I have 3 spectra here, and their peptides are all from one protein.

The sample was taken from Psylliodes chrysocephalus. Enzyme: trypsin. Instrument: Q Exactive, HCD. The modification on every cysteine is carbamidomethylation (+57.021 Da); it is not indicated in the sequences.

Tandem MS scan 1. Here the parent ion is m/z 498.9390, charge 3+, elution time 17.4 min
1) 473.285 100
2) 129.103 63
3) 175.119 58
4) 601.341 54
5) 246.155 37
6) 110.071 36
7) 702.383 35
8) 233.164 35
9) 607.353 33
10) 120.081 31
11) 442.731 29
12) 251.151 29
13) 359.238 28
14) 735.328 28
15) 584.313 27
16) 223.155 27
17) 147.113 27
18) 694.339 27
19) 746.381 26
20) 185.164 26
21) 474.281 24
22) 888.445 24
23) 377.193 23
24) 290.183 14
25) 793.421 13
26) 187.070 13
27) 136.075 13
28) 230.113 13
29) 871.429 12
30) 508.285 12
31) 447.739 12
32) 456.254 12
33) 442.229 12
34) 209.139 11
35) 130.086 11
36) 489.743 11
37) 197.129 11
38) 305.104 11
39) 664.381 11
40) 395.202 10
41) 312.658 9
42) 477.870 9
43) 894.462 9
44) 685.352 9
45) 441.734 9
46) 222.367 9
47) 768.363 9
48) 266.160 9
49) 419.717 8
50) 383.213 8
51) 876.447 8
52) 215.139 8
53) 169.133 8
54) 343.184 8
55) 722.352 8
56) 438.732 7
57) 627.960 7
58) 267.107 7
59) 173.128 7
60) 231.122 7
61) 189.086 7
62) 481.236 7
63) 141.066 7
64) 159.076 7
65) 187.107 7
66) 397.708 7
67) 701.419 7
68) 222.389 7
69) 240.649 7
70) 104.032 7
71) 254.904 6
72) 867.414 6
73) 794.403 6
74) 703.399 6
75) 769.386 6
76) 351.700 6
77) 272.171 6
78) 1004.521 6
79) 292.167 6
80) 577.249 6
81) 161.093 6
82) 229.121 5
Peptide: KHEIVGETQNLAR, very strong, 99%
Explained peaks: y1+ +R at 175.119 | y2+ +A at 246.155 | y3+ +L at 359.238 | y4+ +N at 473.285 | y5+ +Q at 601.341 | y6+ +T at 702.383 | y6++ at 351.700 | y8+ +GE at 888.445 | b2+ +KH at 266.160 | b3+ +E at 395.202 | b4+ +I at 508.285 | b5+ +V at 607.353 | b6+ +G at 664.381 | b7+ +E at 793.421 | b8+ +T at 894.462 | b8++ at 447.739 | y4-NH3+ at 456.254 | y5-NH3+ at 584.313 | y6-NH3+ at 685.352 | y6-NH3++ at 343.184 | y8-NH3+ at 871.429 | b3-H2O+ at 377.193 | b8-H2O+ at 876.447 | b8-H2O++ at 438.732 | b9-H2O+ at 1004.521 | internal-GE-CO at 159.076 | internal-GE at 187.070 | internal-TQ at 230.113 | internal-HE at 267.107 | Imm-H at 110.071

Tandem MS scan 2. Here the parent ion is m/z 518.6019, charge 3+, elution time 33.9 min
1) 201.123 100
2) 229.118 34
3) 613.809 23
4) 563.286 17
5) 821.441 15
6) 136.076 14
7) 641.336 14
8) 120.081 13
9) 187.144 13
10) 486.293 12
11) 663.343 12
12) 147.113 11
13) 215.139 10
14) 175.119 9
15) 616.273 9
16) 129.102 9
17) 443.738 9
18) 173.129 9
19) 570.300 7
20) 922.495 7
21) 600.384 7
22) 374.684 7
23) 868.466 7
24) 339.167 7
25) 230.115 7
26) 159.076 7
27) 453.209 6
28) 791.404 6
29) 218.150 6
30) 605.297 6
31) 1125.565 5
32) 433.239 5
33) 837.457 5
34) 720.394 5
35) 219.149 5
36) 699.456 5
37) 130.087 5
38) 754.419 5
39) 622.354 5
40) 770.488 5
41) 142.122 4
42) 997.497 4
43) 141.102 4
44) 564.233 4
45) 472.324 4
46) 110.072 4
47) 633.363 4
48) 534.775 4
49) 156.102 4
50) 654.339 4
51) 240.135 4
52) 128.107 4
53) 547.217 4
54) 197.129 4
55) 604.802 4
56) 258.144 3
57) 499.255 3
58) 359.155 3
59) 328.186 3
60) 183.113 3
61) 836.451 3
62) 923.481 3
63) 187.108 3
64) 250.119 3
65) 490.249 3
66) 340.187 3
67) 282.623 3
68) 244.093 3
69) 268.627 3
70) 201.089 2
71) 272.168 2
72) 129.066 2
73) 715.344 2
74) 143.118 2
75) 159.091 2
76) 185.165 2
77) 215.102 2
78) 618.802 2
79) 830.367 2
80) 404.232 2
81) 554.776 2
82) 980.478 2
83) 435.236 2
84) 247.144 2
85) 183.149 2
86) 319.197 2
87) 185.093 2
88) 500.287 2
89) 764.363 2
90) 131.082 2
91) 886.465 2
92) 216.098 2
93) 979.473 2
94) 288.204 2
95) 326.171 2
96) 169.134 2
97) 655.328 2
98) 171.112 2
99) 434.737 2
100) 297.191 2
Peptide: DIVTGAENLAHNTAK, very strong, 99%
Explained peaks: y1+ +K at 147.113 | y2+ +A at 218.150 | y3+ +T at 319.197 | y4+ +N at 433.239 | y5+ +H at 570.300 | y6+ +A at 641.336 | y7+ +L at 754.419 | y8+ +N at 868.466 | y8++ at 434.737 | y9+ +E at 997.497 | y9++ at 499.255 | y10++ +A at 534.775 | y11+ +G at 1125.565 | y11++ at 563.286 | y12++ +T at 613.809 | y13++ +V at 663.343 | b2+ +DI at 229.118 | b3+ +V at 328.186 | y1-H2O+ at 129.102 | y1-NH3+ at 130.087 | y9-NH3+ at 980.478 | y9-H2O++ at 490.249 | y11-NH3++ at 554.776 | y12-H2O++ at 604.802 | y12-NH3++ at 605.297 | y13-H2O++ at 654.339 | a2+ at 201.123 | internal-GA at 129.066 | internal-TG-CO at 131.082 | internal-TG at 159.076 | internal-AE at 201.089 | internal-NT at 216.098 | internal-TGA at 230.115 | internal-VTG-H2O at 240.135 | internal-EN at 244.093 | internal-VTG at 258.144 | internal-TGAE at 359.155 | Imm-H at 110.072

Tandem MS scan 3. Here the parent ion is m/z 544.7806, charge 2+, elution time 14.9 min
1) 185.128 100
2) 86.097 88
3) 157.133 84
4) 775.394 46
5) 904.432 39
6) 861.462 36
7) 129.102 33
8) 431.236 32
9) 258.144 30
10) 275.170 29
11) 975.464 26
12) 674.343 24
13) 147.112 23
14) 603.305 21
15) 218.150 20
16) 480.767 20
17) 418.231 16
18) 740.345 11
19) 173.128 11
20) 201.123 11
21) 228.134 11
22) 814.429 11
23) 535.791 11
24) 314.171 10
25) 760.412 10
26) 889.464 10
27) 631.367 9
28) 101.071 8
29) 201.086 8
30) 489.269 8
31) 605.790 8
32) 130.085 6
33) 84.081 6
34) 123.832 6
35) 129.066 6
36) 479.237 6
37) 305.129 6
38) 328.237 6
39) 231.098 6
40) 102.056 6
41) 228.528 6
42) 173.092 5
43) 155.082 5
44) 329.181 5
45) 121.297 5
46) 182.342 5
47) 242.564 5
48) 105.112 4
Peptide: LAETANAAEAK, very strong, 99%
Explained peaks: y1+ +K at 147.112 | y2+ +A at 218.150 | y4+ +AE at 418.231 | y5+ +A at 489.269 | y6+ +N at 603.305 | y7+ +A at 674.343 | y8+ +T at 775.394 | y9+ +E at 904.432 | y10+ +A at 975.464 | b2+ +LA at 185.128 | b3+ +E at 314.171 | y1-H2O+ at 129.102 | y1-NH3+ at 130.085 | y2-NH3+ at 201.123 | y3-H2O+ at 329.181 | y10-H2O++ at 479.237 | a2+ at 157.133 | internal-TA-H2O at 155.082 | internal-TA at 173.092 | internal-AE at 201.086 | internal-ET at 231.098 | Imm-K-NH3 at 84.081 | Imm-L/I at 86.097 | Imm-E at 102.056

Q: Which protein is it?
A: Uncharacterized protein (PSYICH_LOCUS7382, A0A9P0GE83).

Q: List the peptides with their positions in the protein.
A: KHEIVGETQNLAR (226-238), LAETANAAEAK (244-254), DIVTGAENLAHNTAK (410-424).

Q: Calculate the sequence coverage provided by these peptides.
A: 39 of its 1130 residues (3%).